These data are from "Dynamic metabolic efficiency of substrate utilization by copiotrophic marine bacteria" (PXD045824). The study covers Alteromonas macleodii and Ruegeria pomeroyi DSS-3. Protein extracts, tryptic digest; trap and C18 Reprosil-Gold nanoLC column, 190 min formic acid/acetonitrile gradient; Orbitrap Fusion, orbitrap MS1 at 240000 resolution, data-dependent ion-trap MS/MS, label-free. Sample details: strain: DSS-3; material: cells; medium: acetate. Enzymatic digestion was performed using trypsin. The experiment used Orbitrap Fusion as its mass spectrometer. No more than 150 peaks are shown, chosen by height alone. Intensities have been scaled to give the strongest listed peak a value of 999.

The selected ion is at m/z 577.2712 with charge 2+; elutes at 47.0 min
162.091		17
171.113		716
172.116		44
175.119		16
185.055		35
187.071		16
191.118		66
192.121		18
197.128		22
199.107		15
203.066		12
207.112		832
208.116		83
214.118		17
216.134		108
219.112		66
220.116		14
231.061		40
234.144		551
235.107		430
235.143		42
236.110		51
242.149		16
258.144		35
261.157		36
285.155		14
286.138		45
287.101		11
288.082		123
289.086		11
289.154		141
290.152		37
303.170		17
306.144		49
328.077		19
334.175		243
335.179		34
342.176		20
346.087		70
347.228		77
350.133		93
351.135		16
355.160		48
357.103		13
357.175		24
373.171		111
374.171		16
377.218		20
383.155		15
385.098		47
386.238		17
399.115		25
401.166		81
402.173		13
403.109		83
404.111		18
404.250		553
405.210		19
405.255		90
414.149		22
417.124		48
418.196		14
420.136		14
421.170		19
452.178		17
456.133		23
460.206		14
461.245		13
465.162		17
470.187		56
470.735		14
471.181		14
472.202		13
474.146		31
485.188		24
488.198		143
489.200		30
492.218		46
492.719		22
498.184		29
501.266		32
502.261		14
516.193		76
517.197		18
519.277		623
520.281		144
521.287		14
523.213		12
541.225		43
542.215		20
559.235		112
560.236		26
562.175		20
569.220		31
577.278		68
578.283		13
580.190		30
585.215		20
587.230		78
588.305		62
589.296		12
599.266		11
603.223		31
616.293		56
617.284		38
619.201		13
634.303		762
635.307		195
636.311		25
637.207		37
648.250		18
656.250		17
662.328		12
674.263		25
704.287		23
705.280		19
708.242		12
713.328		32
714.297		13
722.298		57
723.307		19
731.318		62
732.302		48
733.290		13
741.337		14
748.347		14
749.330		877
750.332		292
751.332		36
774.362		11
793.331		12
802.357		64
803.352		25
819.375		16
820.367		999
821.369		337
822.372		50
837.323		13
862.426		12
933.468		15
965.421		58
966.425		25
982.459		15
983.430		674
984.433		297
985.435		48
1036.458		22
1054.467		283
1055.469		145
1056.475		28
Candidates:
1. VAYADN[Deamidated]DGISK (very strong)
Theoretical neutral mass: 1152.5299 Da
Mass error: -1.8 ppm
Intensity explained: 82%
Backbone bonds with an ion: 9 of 10
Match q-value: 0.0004
Source protein: Outer membrane porin (SPO3430, Q5LMY2)
Location: 239-249
Order not shown by the fragments: S10-K11
Ions assigned:
171.113  b_2
172.116  b_2 iso1
187.071  int AD
203.066  int DN[Deamidated]-CO
207.112  int AY-CO
208.116  int AY-CO iso1
216.134  y_2-H2O
231.061  int DN[Deamidated]
234.144  y_2
235.107  int AY
236.110  int AY iso1
258.144  int GIS
286.138  int DGI
288.082  int N[Deamidated]DG
289.086  int N[Deamidated]DG iso1
306.144  int AYA
334.175  b_3
335.179  b_3 iso1
346.087  int DN[Deamidated]D
347.228  y_3
350.133  int YAD
351.135  int YAD iso1
373.171  int DGIS
374.171  int DGIS iso1
377.218  a_4
386.238  y_4-H2O
401.166  int N[Deamidated]DGI
402.173  int N[Deamidated]DGI iso1
403.109  int DN[Deamidated]DG
404.111  int DN[Deamidated]DG iso1
404.250  y_4
405.210  b_4
405.255  y_4 iso1
417.124  int ADN[Deamidated]D
421.170  int AYAD
465.162  int YADN[Deamidated]
492.218  y_9++
492.719  y_9++ iso1
501.266  y_5-H2O
519.277  y_5
520.281  y_5 iso1
521.287  y_5 iso2
616.293  y_6-H2O
634.303  y_6
635.307  y_6 iso1
636.311  y_6 iso2
731.318  y_7-H2O
732.302  y_7-NH3
749.330  y_7
750.332  y_7 iso1
751.332  y_7 iso2
802.357  y_8-H2O
820.367  y_8
821.369  y_8 iso1
822.372  y_8 iso2
965.421  y_9-H2O
966.425  y_9-H2O iso1
983.430  y_9
984.433  y_9 iso1
985.435  y_9 iso2
1036.458  y_10-H2O
1054.467  y_10
1055.469  y_10 iso1
1056.475  y_10 iso2